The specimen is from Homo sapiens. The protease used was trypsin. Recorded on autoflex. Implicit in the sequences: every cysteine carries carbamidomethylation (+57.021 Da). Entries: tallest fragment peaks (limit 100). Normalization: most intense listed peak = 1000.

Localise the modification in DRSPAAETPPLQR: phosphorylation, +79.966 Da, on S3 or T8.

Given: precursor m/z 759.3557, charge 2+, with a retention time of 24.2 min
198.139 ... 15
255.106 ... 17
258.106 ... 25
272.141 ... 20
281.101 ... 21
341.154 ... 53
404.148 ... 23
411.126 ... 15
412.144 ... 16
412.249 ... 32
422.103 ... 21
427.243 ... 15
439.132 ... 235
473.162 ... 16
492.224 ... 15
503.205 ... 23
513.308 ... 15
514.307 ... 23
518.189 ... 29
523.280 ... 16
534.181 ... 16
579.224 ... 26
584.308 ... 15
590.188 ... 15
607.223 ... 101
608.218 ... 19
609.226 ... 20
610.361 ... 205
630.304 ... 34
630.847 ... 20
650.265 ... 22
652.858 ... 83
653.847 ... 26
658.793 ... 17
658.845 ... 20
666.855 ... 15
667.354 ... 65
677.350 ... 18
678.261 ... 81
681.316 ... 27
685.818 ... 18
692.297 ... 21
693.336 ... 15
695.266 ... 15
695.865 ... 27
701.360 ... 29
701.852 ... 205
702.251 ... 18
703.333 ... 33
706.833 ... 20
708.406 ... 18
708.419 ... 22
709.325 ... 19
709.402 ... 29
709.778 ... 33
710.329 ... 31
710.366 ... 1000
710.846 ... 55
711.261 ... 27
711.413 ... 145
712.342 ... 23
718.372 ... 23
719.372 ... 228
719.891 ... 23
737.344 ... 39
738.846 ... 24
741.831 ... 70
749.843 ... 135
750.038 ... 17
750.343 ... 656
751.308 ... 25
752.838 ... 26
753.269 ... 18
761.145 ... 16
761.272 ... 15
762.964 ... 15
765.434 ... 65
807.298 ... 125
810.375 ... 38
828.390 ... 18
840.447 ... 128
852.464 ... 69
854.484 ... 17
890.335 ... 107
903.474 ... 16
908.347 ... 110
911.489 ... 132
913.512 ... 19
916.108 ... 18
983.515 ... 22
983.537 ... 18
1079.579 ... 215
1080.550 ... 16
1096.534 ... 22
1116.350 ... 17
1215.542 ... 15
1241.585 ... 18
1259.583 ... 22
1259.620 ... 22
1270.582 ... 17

Answer: S3 (DRS[Phospho]PAAETPPLQR). Putting the modification on S3 matches b3 at 439.132, y6 at 711.413 and y10 at 1079.579; putting it on T8 does not.

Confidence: firm
Peaks accounted for: y4 513.308, y5 610.361, y6 711.413, y7 840.447, y8 911.489, y10 1079.579, y12++ 701.852, b2 272.141, b3 439.132, b5 607.223, b6 678.261, b7 807.298, b7++ 404.148, b8 908.347, b9++ 503.205, b11 1215.542, y12-H3PO4++ 652.858, y12-NH3++ 693.336, b2-NH3 255.106, b3-H3PO4 341.154, b3-NH3 422.103, b5-NH3 590.188, b7-H3PO4 709.325, b8-H3PO4 810.375, b8-H2O 890.335, a5 579.224, a6 650.265, prec-H3PO4++ 710.366, prec-H2O++ 750.343